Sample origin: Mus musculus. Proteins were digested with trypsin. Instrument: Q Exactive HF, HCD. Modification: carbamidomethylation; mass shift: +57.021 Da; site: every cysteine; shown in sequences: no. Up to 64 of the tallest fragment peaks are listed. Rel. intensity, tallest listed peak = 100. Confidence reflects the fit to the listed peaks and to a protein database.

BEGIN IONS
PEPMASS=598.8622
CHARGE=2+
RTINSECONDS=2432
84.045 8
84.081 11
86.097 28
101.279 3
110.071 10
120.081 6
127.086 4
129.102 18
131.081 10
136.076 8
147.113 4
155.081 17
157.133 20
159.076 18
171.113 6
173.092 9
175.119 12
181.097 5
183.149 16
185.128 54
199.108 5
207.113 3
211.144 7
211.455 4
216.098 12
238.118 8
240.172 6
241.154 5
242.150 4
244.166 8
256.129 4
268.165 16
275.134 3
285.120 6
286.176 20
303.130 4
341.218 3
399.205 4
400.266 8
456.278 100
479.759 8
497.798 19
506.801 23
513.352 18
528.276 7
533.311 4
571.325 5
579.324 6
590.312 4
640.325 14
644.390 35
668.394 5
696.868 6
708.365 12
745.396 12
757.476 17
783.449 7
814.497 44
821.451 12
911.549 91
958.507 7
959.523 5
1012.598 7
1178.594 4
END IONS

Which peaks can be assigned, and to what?
84.081 (imm. K-NH3), 86.097 (imm. L/I), 127.086 (int. PG-CO), 129.102 (y1-H2O), 147.113 (y1), 155.081 (int. PG), 157.133 (a2), 171.113 (int. GL), 173.092 (int. AT), 181.097 (int. TP-H2O), 185.128 (b2), 199.108 (int. TP), 238.118 (int. TPG-H2O), 244.166 (y2), 256.129 (int. TPG), 268.165 (b3-H2O), 286.176 (b3), 399.205 (int. PGLM), 400.266 (y3), 456.278 (y8²⁺), 497.798 (y9-H2O²⁺), 506.801 (y9²⁺), 513.352 (y4), 533.311 (y10-H2O²⁺), 644.390 (y5), 668.394 (int. PGLMIR), 757.476 (y6), 814.497 (y7), 911.549 (y8), 1012.598 (y9)

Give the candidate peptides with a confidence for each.
LATPGLMIRPK, almost certain, 99%
Probable second peptide in the scan: TGGSPITGYHIEFKER, charge 3, m/z 597.97; its peaks: 159.076 (b2), 175.119 (y1), 216.098 (b3), 303.130 (b4), 579.324 (y4), 708.365 (y5), 821.451 (y6), 958.507 (y7), 1178.594 (y9)